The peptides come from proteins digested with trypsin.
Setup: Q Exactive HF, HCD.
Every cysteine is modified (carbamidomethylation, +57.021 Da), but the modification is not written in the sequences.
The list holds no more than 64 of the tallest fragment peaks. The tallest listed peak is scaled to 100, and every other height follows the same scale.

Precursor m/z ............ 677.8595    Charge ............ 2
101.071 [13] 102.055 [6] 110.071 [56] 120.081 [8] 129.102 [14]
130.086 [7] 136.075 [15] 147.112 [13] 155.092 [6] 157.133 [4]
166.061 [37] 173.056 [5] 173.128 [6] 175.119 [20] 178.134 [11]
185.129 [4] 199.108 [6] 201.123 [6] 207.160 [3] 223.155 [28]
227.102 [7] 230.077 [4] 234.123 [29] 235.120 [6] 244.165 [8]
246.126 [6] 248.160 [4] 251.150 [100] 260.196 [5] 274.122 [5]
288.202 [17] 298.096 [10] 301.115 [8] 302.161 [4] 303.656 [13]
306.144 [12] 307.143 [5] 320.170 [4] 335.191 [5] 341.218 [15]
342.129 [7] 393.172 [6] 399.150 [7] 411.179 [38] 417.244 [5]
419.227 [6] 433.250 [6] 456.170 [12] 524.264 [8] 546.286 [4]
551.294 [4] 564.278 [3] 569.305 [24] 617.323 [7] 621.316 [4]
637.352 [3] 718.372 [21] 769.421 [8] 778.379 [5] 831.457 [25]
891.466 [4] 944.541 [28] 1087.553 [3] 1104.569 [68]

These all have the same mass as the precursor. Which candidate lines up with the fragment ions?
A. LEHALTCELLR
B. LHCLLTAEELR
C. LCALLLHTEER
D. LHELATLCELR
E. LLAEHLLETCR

The answer is B. Matched fragment ions of the b and y series: 3 for A, 14 for B, 3 for C, 6 for D and 2 for E.

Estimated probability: 0.99
Assignments:
102.055: Imm-E
110.071: Imm-H
175.119: y1
223.155: a2
246.126: internal CL-CO
251.150: b2
274.122: internal CL
288.202: y2
298.096: internal HC
393.172: b3-H2O
411.179: b3
417.244: y3
524.264: b4
546.286: y4
617.323: y5
621.316: y10 2+
637.352: b5
718.372: y6
831.457: y7
944.541: y8
1087.553: y9-NH3
1104.569: y9